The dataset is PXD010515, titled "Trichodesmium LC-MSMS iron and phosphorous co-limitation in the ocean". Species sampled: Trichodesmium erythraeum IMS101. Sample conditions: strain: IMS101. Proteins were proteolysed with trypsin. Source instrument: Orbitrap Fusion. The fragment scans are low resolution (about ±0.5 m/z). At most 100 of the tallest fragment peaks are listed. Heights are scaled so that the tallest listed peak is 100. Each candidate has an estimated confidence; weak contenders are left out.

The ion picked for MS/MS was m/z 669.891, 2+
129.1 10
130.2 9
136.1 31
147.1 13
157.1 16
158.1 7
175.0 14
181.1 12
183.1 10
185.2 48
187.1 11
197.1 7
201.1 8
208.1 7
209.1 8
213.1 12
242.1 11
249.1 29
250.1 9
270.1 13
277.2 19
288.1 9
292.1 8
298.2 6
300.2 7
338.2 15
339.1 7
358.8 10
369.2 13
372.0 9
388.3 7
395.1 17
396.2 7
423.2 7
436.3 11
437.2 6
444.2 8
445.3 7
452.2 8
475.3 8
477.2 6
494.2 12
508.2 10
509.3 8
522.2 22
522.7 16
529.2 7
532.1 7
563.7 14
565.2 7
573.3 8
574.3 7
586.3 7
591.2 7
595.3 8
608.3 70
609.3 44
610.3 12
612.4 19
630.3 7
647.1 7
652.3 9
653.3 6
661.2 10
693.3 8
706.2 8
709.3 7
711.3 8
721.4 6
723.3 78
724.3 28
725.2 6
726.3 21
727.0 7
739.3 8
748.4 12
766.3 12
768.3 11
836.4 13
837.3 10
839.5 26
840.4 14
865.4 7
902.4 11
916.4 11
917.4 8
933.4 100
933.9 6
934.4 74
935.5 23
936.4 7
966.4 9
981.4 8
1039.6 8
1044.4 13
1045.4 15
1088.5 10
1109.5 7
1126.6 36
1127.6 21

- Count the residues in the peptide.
  12 residues.

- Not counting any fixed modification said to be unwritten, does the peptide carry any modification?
  No modifications to list.

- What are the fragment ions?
  147.1 -> y1 +K | 388.3 -> y3 +LQ | 475.3 -> y4 +S | 612.4 -> y5 +H | 726.3 -> y6 +N | 839.5 -> y7 +I | 1039.6 -> y9 +SI | 1126.6 -> y10 +S | 213.1 -> b2 +VI | 300.2 -> b3 +S | 129.1 -> y1-H2O | 1109.5 -> y10-NH3 | 369.2 -> b4-H2O | 933.4 -> b9-H2O | 185.2 -> a2 | 595.3 -> b6-H2O or y5-NH3 | 661.2 -> precursor-H2O^2 | 840.4 -> y7 isotope | 1127.6 -> y10 isotope

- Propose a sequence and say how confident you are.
  1) VISSIINHSLQK (prob. 99%)

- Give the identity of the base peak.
  The signal at m/z 933.4 is annotated b9-H2O: the first 9 residues (VISSIINHS), charge 1+ after loss of water.

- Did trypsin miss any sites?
  Missed sites: 0.

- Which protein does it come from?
  Uncharacterized protein (Tery_0213, Q119X2), residues 17 to 28.

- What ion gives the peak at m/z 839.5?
  m/z 839.5 = y7; the last 7 residues (INHSLQK), charge 1+.